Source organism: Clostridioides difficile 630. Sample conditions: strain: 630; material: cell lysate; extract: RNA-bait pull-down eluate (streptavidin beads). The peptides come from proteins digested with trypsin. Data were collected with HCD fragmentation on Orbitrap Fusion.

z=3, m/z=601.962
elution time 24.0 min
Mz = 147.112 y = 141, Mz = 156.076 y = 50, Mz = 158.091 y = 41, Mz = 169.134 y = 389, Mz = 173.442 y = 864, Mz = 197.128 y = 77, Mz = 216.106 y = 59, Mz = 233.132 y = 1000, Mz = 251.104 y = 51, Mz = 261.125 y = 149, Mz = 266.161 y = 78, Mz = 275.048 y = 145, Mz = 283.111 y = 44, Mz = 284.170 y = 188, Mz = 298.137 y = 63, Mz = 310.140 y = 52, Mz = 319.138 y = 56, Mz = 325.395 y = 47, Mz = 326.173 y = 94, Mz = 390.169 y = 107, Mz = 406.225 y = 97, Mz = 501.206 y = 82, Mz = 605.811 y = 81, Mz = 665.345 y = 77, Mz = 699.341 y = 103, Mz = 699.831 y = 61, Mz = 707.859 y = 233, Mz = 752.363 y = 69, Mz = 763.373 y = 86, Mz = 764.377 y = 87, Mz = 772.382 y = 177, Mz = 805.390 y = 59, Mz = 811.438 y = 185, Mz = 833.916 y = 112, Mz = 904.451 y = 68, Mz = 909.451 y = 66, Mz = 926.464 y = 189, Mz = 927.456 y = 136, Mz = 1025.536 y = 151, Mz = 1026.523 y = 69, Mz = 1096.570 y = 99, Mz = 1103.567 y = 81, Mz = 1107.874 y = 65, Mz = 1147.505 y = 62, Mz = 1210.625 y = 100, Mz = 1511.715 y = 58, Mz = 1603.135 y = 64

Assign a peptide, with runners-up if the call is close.
M(+15.99)IEGFNAVDERELHK
Chance of being right: 0.99

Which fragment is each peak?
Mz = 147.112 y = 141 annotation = y1, Mz = 156.076 y = 50 annotation = ?, Mz = 158.091 y = 41 annotation = ?, Mz = 169.134 y = 389 annotation = ?, Mz = 173.442 y = 864 annotation = ?, Mz = 197.128 y = 77 annotation = b2-CH4SO, Mz = 216.106 y = 59 annotation = ?, Mz = 233.132 y = 1000 annotation = a2, Mz = 251.104 y = 51 annotation = ?, Mz = 261.125 y = 149 annotation = b2, Mz = 266.161 y = 78 annotation = y2-H2O, Mz = 275.048 y = 145 annotation = ?, Mz = 283.111 y = 44 annotation = ?, Mz = 284.170 y = 188 annotation = y2, Mz = 298.137 y = 63 annotation = ?, Mz = 310.140 y = 52 annotation = ?, Mz = 319.138 y = 56 annotation = internal GFN, Mz = 325.395 y = 47 annotation = ?, Mz = 326.173 y = 94 annotation = b3-CH4SO, Mz = 390.169 y = 107 annotation = b3, Mz = 406.225 y = 97 annotation = y6++, Mz = 501.206 y = 82 annotation = ?, Mz = 605.811 y = 81 annotation = y10++, Mz = 665.345 y = 77 annotation = ?, Mz = 699.341 y = 103 annotation = y12-NH3++, Mz = 699.831 y = 61 annotation = ?, Mz = 707.859 y = 233 annotation = y12++, Mz = 752.363 y = 69 annotation = ?, Mz = 763.373 y = 86 annotation = y13-H2O++, Mz = 764.377 y = 87 annotation = ?, Mz = 772.382 y = 177 annotation = y13++, Mz = 805.390 y = 59 annotation = ?, Mz = 811.438 y = 185 annotation = y6, Mz = 833.916 y = 112 annotation = ?, Mz = 904.451 y = 68 annotation = ?, Mz = 909.451 y = 66 annotation = y7-NH3, Mz = 926.464 y = 189 annotation = y7, Mz = 927.456 y = 136 annotation = ?, Mz = 1025.536 y = 151 annotation = y8, Mz = 1026.523 y = 69 annotation = ?, Mz = 1096.570 y = 99 annotation = y9, Mz = 1103.567 y = 81 annotation = ?, Mz = 1107.874 y = 65 annotation = ?, Mz = 1147.505 y = 62 annotation = ?, Mz = 1210.625 y = 100 annotation = y10, Mz = 1511.715 y = 58 annotation = ?, Mz = 1603.135 y = 64 annotation = ?

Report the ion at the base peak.
m/z 233.132, ion a2, the first 2 residues (MI), charge 1+, minus CO.

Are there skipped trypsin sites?
missed=1; after R11.

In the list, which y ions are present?
y1, y2, y6, y7, y8, y9, y10, y12 and y13.

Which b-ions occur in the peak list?
b2 and b3.